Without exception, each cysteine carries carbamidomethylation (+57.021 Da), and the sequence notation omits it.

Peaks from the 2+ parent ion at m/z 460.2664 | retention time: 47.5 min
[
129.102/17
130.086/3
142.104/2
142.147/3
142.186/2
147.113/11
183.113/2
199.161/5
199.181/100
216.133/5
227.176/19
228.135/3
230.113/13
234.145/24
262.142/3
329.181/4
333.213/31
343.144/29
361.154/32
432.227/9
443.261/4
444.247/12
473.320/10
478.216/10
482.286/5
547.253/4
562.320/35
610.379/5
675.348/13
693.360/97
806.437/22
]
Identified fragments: y1 +K = 147.11 | y2 +S = 234.15 | y3 +V = 333.21 | y5 +TQ = 562.32 | y6 +M = 693.36 | y7 +I = 806.44 | b2 +LI = 227.18 | y1-H2O = 129.10 | y1-NH3 = 130.09 | y2-H2O = 216.13 | y4-H2O = 443.26 | y4-NH3 = 444.25 | y6-H2O = 675.35 | a2 = 199.18 | int QV = 228.14 | int TQ = 230.11 | int TQV = 329.18 | int MTQ-H2O = 343.14 | int MTQ = 361.15
Top candidate: LIMTQVSK (0.99)
Explained intensity: 89% | Cleavages seen: 6 of 7 | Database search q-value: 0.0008 | Protein match: Glypican-3 (GPC3, P51654) | Location: 214-221

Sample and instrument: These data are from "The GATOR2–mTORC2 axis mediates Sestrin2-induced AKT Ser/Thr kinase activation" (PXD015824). Species of origin: Homo sapiens. The sample: strain: HepG2; material: cell lysate; extract: anti-Flag pull-down; time: 24 h after adenovirus. For digestion, trypsin was used. Spectra were acquired by HCD fragmentation; the instrument was Orbitrap Fusion.